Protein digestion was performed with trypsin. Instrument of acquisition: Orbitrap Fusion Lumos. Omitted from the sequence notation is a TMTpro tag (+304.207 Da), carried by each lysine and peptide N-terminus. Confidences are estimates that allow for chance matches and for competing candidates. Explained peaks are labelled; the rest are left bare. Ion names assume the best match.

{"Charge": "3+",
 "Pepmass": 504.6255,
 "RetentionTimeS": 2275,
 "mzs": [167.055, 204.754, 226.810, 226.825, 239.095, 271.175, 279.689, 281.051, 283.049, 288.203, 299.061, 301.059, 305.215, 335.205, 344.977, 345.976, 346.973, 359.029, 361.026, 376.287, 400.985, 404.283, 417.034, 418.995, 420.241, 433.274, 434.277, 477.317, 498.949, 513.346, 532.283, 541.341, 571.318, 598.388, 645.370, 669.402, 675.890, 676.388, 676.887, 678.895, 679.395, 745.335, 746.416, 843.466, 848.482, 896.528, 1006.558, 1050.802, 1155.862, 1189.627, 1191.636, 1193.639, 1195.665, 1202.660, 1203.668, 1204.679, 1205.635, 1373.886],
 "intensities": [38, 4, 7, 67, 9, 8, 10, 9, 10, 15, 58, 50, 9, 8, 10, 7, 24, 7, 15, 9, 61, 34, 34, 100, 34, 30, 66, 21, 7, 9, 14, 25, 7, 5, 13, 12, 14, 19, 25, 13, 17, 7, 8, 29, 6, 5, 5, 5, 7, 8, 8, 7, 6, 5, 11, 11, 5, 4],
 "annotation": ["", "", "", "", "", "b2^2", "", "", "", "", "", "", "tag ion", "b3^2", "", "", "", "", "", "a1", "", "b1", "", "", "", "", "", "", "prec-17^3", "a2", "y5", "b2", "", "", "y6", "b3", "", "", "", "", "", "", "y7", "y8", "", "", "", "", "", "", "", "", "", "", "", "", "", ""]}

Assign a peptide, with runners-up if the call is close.
1. VHQPTLSAAQR: 99%

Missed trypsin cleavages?
Zero.

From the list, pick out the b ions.
b1, b2 and b3.

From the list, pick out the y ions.
y5, y6, y7 and y8.